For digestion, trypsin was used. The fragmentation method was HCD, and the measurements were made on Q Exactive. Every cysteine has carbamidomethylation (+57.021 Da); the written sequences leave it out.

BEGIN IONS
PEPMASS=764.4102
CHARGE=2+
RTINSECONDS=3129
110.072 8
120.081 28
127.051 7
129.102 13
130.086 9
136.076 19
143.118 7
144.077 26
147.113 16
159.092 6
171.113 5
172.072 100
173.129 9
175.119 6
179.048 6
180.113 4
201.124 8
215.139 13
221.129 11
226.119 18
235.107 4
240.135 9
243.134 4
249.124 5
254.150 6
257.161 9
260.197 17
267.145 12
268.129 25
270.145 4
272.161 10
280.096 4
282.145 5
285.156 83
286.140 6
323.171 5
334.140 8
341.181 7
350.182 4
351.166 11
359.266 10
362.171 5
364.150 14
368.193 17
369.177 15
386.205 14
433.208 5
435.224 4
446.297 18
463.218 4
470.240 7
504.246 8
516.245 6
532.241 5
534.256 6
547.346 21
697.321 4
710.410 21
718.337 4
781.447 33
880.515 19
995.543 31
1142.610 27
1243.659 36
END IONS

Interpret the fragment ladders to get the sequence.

The precursor, m/z 764.4102 with charge state 2+, has neutral mass 1526.806 Da.

y series, C-terminal residue first, counted from water plus a proton (19.018):
y1 147.113: +128.095 = K
y2 260.197: +113.084 = L/I
y3 359.266: +99.069 = V
y4 446.297: +87.031 = S
y5 547.346: +101.049 = T
y6 710.410: +163.064 = Y
y7 781.447: +71.037 = A
y8 880.515: +99.068 = V
y9 995.543: +115.028 = D
y10 1142.610: +147.067 = F
y11 1243.659: +101.049 = T
The whole peptide (MH+) lies 284.15 above the last y ion, matching a gap consistent with Q + R

From a start of one proton (1.007), the b ions read from the N-terminal end:
b2 172.072: +171.065 = a gap consistent with G + N
b3 285.156: +113.084 = L/I
b4 386.205: +101.049 = T

These steps get as far as <gap 171.065>LTFDVAYTSVLK, leaving the gaps open. Any L could be I.

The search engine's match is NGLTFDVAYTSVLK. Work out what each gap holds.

171.065 = NG (calculated 171.064)
Peptide mass: 1526.798 Da (calculated).

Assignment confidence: near certain
Fragment annotation:
imm F 120.081
y1-H2O 129.102
y1-NH3 130.086
imm Y 136.076
internal-GL-CO 143.118
a2 144.077
y1 147.113
internal-GL 171.113
b2 172.072
internal-LT 215.139
internal-TF-CO 221.129
internal-AY 235.107
internal-TF 249.124
internal-GLT-H2O 254.150
a3 257.161
y2 260.197
b3-H2O 267.145
b3-NH3 268.129
internal-GLT 272.161
b3 285.156
internal-DVA 286.140
y3 359.266
internal-FDV 362.171
internal-TFD 364.150
b4-H2O 368.193
b4-NH3 369.177
b4 386.205
internal-FDVA 433.208
internal-VAYT 435.224
y4 446.297
internal-TFDV 463.218
b5-NH3 516.245
y5 547.346
y6 710.410
y7 781.447
y8 880.515
y9 995.543
y10 1142.610
y11 1243.659